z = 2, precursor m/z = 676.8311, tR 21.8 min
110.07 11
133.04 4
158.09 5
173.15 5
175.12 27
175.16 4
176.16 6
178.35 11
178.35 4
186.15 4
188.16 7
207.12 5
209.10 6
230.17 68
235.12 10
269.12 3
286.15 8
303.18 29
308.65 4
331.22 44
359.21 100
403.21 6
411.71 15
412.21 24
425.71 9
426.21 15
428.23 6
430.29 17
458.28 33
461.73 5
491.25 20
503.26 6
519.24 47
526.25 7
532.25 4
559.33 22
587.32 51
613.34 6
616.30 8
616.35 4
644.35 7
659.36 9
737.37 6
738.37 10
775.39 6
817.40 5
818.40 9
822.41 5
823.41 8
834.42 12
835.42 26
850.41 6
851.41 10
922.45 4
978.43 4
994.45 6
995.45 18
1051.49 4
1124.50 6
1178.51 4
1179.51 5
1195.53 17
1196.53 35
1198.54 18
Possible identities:
1) [TMT6plex]-EC[Carbamidomethyl]PPHAEQR (confident, 99%)
Modifications: a TMT 6/10/11-plex tag on the N-terminus and carbamidomethylation on C2
Protein match: COP9 signalosome complex subunit 7b (COPS7B, Q9H9Q2)
Residues: 239-247
Species: Homo sapiens
Precursor neutral mass: 1351.648 Da
Fragment assignments:
| m/z | ion |
|---|---|
| 175.12 | y1 |
| 303.18 | y2 |
| 503.26 | y4 |
| 737.37 | y6 |
| 834.42 | y7 |
| 994.45 | y8 |
| 359.21 | b1 |
| 519.24 | b2 |
| 616.30 | b3 |
| 850.41 | b5 |
| 425.71 | b5++ |
| 158.09 | y1-NH3 |
| 286.15 | y2-NH3 |
| 817.40 | y7-NH3 |
| 331.22 | a1 |
| 491.25 | a2 |
| 822.41 | a5 |
| 403.21 | PPHA internal |
| 532.25 | PPHAE internal |
| 110.07 | imm. H |
| 133.04 | imm. C(cam) |
| 230.17 | tag ion |

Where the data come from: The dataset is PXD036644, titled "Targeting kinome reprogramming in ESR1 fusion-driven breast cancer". Species in the dataset: Homo sapiens and Mus musculus. The sample: material: patient-derived xenograft tumor; clinical group: ER-positive breast cancer; fraction: 04. The protease used was trypsin. The instrument in this experiment was LTQ Orbitrap; ions were fragmented by HCD.